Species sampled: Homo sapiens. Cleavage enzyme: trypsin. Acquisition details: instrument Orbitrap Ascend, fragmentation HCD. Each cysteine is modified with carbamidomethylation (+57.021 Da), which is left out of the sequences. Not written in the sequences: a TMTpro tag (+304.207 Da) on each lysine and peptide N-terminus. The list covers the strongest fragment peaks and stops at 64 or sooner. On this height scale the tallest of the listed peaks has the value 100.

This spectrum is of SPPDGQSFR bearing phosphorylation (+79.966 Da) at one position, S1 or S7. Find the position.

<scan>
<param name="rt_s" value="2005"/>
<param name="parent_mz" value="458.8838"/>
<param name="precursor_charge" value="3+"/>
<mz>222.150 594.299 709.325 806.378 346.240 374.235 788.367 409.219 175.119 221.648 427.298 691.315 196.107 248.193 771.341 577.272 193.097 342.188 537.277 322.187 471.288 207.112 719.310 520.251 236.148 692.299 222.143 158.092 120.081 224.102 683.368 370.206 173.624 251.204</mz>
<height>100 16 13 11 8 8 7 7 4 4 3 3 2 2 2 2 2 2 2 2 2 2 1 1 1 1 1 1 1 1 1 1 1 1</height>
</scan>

The modification is on S1: S[Phospho]PPDGQSFR. A modification at S1 accounts for y5 at 594.299, y6 at 709.325 and y7 at 806.378, whereas one at S7 does not.

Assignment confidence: near certain
Assigned peaks: 175.12: y1 | 322.19: y2 | 409.22: y3 | 537.28: y4 | 594.30: y5 | 709.33: y6 | 806.38: y7 | 158.09: y1-17 | 196.11: y3-18^2 | 520.25: y4-17 | 577.27: y5-17 | 691.32: y6-18 | 692.30: y6-17 | 788.37: y7-18 | 471.29: b2-98 | 683.37: b4-98 | 120.08: F immonium